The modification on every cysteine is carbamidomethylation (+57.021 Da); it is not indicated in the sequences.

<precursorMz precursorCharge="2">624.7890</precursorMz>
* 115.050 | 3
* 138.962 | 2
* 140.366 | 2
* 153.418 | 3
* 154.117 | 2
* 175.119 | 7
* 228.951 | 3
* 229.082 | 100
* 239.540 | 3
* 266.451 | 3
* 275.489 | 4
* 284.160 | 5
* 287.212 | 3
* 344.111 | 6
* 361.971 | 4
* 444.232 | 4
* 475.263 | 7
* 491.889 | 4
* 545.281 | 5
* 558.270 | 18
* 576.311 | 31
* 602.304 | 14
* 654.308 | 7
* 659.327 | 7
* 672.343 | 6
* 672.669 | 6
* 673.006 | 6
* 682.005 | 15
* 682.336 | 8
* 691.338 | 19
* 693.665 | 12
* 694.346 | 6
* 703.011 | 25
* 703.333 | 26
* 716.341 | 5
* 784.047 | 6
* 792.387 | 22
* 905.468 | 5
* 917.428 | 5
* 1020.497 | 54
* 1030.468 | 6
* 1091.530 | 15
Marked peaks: 175.119 -> y1, 475.263 -> y4, 576.311 -> y5, 691.338 -> y6, 792.387 -> y7, 905.468 -> y8, 1020.497 -> y9, 1091.530 -> y10, 229.082 -> b2, 344.111 -> b3, 444.232 -> y8-H2O^2
Rank 1: [+42.0106]-DADLTDTAQTR
Conf.: 0.99
Other candidates: n/a
Theoretical neutral mass: 1247.5630 Da
Mass error: +0.4 ppm
Intensity explained: 55%
Source protein: GDP-L-fucose synthase (GFUS, Q13630)
Protein's organism: Homo sapiens
Measured neutral mass: 1247.563 Da
Stretches of unproven order: A8-T10

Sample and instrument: Organism: Homo sapiens. The proteins were cleaved with trypsin. The experiment used HCD for fragmentation.